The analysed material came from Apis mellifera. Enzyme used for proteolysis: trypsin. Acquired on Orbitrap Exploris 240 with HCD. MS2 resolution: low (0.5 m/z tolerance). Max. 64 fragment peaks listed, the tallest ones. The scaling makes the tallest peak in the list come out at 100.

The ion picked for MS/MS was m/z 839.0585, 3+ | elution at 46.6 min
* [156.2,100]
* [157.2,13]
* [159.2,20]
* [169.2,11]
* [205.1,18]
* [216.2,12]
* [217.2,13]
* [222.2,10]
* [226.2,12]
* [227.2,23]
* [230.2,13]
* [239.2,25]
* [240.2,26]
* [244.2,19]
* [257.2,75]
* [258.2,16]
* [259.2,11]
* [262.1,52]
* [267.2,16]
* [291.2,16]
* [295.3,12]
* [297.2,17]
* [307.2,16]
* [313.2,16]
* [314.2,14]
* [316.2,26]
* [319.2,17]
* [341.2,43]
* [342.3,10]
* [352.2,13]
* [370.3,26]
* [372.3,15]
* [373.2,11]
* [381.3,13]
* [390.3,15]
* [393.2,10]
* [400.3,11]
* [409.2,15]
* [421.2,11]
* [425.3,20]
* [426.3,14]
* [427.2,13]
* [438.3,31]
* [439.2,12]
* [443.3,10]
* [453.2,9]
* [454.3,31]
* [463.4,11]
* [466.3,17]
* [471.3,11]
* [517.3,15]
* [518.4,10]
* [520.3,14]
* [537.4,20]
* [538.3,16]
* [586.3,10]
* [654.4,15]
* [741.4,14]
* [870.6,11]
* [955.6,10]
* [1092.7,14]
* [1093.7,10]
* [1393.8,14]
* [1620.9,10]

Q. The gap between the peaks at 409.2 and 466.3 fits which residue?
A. They sit 57.1 apart, and that matches glycine (G) (residue mass 57.0).

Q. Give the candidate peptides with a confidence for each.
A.
  GGFFGVSAATGGLADDHDVSHFLTH: 99%

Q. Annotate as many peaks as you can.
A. y1 (156.2) | y2 (257.2) | y3 (370.3) | y4 (517.3) | y5 (654.4) | y6 (741.4) | y8 (955.6) | y9 (1092.7) | y12 (1393.8) | y15 (1620.9) | b3 (262.1) | b4 (409.2) | b5 (466.3) | y2-18 (239.2) | y3-18 (352.2) | b3-18 (244.2) | a4 (381.3) | a5 (438.3) | a6 (537.4) | y9 iso1 (1093.7)

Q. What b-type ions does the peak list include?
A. b3, b4 and b5.

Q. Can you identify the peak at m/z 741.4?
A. Ion: y6. m/z: 741.4. Corresponds to the last 6 residues (SHFLTH), charge 1+.